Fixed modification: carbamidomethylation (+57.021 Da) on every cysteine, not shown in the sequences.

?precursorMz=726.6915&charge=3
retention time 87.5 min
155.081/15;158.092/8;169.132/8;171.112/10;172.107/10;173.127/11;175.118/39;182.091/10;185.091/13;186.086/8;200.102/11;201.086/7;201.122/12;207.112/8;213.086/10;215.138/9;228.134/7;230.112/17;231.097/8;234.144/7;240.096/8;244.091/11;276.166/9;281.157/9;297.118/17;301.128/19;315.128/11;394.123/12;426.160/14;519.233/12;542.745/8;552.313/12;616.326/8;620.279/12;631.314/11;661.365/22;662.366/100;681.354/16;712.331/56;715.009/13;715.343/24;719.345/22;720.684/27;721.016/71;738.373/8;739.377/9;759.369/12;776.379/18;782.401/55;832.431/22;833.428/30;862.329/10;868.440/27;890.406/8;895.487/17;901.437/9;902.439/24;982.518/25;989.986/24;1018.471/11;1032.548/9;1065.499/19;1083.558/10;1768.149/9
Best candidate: QANEALKPLETFCDETRR
Match confidence: highly likely, 90%
Alternative assignments: nothing close
Theoretical neutral mass: 2177.0535 Da | Explained intensity: 33% | Bond coverage: 7 of 17 | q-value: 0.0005 | Protein: Leucine--tRNA ligase, cytoplasmic (LARS1, A0A671UWT6) | Protein's organism: Sparus aurata | Observed mass: 2177.053 Da | Residues the ladder does not order: Q1-A2, N3-E4, A5-L6, P8-E10, T11-D14, E15-R17
Peak annotations: 721.016: precursor-NH3+++, 712.331: y11++, 175.118: y1, 720.684: precursor-H2O+++, 868.440: y14++, 989.986: y16++, 776.379: y12++, 297.118: b3-NH3, 426.160: b4-NH3, 315.128: ANE internal, 200.102: b2, 172.107: a2, 182.091: b2-H2O, 281.157: y4++, 738.373: b7-NH3, 542.745: y8++, 158.092: y1-NH3
Likely co-fragmented peptide: YHSSQSGDETTSLTEYLTR, charge 3, m/z 725.67; its peaks: 276.166: y2, 301.128: b2, 552.313: y4, 681.354: y5, 782.401: y6, 862.329: b8, 895.487: y7, 982.518: y8, 1083.558: y9

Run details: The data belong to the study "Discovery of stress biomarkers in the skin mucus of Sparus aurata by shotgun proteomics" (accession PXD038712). Source organism: Sparus aurata. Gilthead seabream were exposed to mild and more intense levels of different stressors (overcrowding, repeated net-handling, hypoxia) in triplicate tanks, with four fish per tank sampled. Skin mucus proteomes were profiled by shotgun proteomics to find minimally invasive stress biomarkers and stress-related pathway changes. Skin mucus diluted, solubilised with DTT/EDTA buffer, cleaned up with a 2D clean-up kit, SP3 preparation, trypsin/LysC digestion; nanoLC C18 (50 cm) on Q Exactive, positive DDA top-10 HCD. Digestion enzyme: trypsin. The mass spectrometer used for acquisition was Q Exactive.